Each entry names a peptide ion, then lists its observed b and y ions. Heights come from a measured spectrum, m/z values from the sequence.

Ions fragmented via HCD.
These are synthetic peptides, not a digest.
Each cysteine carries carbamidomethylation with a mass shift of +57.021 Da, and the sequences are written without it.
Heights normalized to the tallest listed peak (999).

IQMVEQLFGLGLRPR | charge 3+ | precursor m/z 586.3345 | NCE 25
242.150 235 b2
373.190 44 b3
384.746 8 y7(2+)
458.280 24 y8(2+)
472.259 14 b4
514.822 19 y9(2+)
578.851 44 y10(2+)
601.301 7 b5
643.372 165 y11(2+)
692.907 212 y12(2+)
758.427 999 y13(2+)
822.456 144 y14(2+)

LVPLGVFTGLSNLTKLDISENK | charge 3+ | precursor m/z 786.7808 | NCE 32
147.113 103 y1
213.160 241 b2
261.156 324 y2
310.213 39 b3
390.198 59 y3
473.764 48 y8(2+)
477.230 251 y4
480.318 31 b5
524.288 28 y9(2+)
580.830 26 y10(2+)
590.314 230 y5
637.851 31 y11(2+)
681.367 112 y12(2+)
705.341 170 y6
737.909 47 y13(2+)
766.420 208 y14(2+)
816.944 286 y15(2+)
818.425 252 y7
890.478 728 y16(2+)
940.012 100 y17(2+)
946.520 138 y8
968.523 999 y18(2+)
1025.065 286 y19(2+)
1047.568 198 y9
1049.593 33 b20(2+)
1073.591 359 y20(2+)
1160.652 77 y10
1274.695 85 y11
1361.727 141 y12
1531.833 97 y14
1632.880 48 y15
1779.949 39 y16

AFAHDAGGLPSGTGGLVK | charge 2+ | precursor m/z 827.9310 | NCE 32
147.113 212 y1
219.113 169 b2
246.181 214 y2
290.150 33 b3
359.265 48 y3
416.287 79 y4
427.209 240 b4
469.230 12 b10(2+)
473.308 158 y5
542.236 409 b5
574.356 56 y6
591.781 20 b13(2+)
613.273 232 b6
620.291 13 b14(2+)
631.377 121 y7
648.802 52 b15(2+)
670.294 83 b7
683.360 447 y15(2+)
705.344 11 b16(2+)
718.409 83 y8
718.878 127 y16(2+)
727.316 268 b8
792.412 26 y17(2+)
815.462 999 y9
840.400 519 b9
928.546 72 y10
937.453 10 b10
985.568 123 y11
1024.485 25 b11
1042.589 362 y12
1081.506 14 b12
1113.626 324 y13
1182.554 13 b13
1228.653 377 y14
1296.597 93 b15
1365.712 55 y15
1409.681 48 b16
1436.749 27 y16
1508.749 21 b17

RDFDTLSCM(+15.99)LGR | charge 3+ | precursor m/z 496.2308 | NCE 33
175.119 88 y1
232.140 188 y2
246.634 8 y4(2+)
267.619 10 b4(2+)
272.135 48 b2
318.143 36 b5(2+)
326.649 98 y5(2+)
345.224 233 y3
370.165 67 y6(2+)
374.685 8 b6(2+)
418.201 42 b7(2+)
419.204 92 b3
426.707 7 y7(2+)
477.231 5 y8(2+)
492.260 254 y4
534.231 694 b4
608.278 23 y10(2+)
635.278 999 b5
652.291 257 y5
739.323 528 y6
748.362 207 b6
835.394 53 b7
852.407 27 y7
995.425 14 b8
1142.460 8 b9

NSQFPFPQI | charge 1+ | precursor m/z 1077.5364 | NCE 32
202.082 30 b2
260.160 56 y2
330.141 260 b3
357.213 999 y3
477.209 111 b4
504.282 96 y4
574.262 46 b5
601.334 131 y5
748.403 66 y6

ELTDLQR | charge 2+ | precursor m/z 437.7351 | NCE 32
175.119 283 y1
243.134 64 b2
266.148 9 y4(2+)
303.178 384 y2
316.672 28 y5(2+)
416.262 824 y3
531.289 684 y4
632.336 999 y5
745.420 43 y6

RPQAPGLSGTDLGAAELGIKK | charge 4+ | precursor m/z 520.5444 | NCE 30
147.113 64 y1
191.614 27 b3(2+)
227.132 21 b4(2+)
254.161 87 b2
275.208 89 y2
275.658 34 b5(2+)
279.702 18 y5(2+)
304.169 32 b6(2+)
360.711 47 b7(2+)
379.742 47 y7(2+)
382.220 152 b3
404.227 79 b8(2+)
415.261 24 y8(2+)
443.771 100 y9(2+)
445.313 100 y4
453.257 479 b4
453.921 23 y14(3+)
500.314 119 y10(2+)
542.974 133 y17(3+)
557.827 125 y11(2+)
607.331 999 b6
608.351 399 y12(2+)
609.339 56 y19(3+)
636.862 319 y13(2+)
680.378 602 y14(2+)
687.440 70 y6
720.415 350 b7
736.920 48 y15(2+)
758.477 141 y7
765.430 118 y16(2+)
807.447 26 b8
813.957 109 y17(2+)
829.514 89 y8
886.536 381 y9
999.620 81 y10
1114.647 41 y11

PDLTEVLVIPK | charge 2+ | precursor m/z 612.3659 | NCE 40
147.113 393 y1
213.087 778 b2
244.166 999 y2
326.171 276 b3
357.250 124 y3
427.219 80 b4
456.318 28 y4
556.261 106 b5
655.330 146 b6
668.471 22 y6
768.414 68 b7
867.482 27 b8
1126.672 25 y10

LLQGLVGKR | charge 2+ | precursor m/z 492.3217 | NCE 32
175.119 121 y1
227.175 215 b2
230.156 11 y4(2+)
286.698 11 y5(2+)
303.214 14 y2
315.208 10 y6(2+)
355.234 41 b3
360.235 203 y3
379.238 233 y7(2+)
412.255 38 b4
435.780 225 y8(2+)
459.304 194 y4
525.340 13 b5
572.388 90 y5
624.408 9 b6
629.409 818 y6
757.468 999 y7
870.552 99 y8

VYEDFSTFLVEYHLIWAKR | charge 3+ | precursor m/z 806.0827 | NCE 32
175.119 737 y1
263.139 999 b2
303.214 138 y2
374.251 151 y3
543.814 121 y8(2+)
560.330 561 y4
673.414 299 y5
786.498 406 y6
787.946 144 y12(2+)
838.470 447 y13(2+)
881.986 385 y14(2+)
923.557 392 y7
955.520 406 y15(2+)
1013.033 317 y16(2+)
1021.999 360 b16(2+)
1077.555 460 y17(2+)
1086.621 452 y8
1215.663 711 y9
1314.732 458 y10
1427.816 146 y11

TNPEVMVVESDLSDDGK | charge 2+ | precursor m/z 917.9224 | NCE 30
147.113 39 y1
204.134 45 y2
216.098 286 b2
319.161 68 y3
434.188 63 y4
442.193 225 b4
521.220 207 y5
541.262 212 b5
634.304 90 y6
672.302 193 b6
749.331 80 y7
771.371 95 b7
810.377 562 y15(2+)
836.363 333 y8
965.406 563 y9
1064.474 999 y10
1163.543 482 y11
1294.583 723 y12
1393.651 328 y13
1619.747 168 y15

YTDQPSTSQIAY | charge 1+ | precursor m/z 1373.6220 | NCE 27
265.118 69 b2
380.145 34 b3
508.204 261 b4
581.293 19 y5
605.257 63 b5
692.289 111 b6
793.336 162 b7
866.425 999 y8
880.368 206 b8
994.484 54 y9
1008.427 474 b9
1121.511 509 b10
1192.548 261 b11

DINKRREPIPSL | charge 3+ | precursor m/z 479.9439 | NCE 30
132.102 212 y1
219.134 30 y2
229.118 19 b2
316.187 157 y3
392.233 14 b6(2+)
456.754 45 b7(2+)
471.256 5 b4
505.281 51 b8(2+)
548.335 358 y9(2+)
561.823 999 b9(2+)
605.357 76 y10(2+)
610.349 29 b10(2+)
653.865 580 b11(2+)
661.899 3 y11(2+)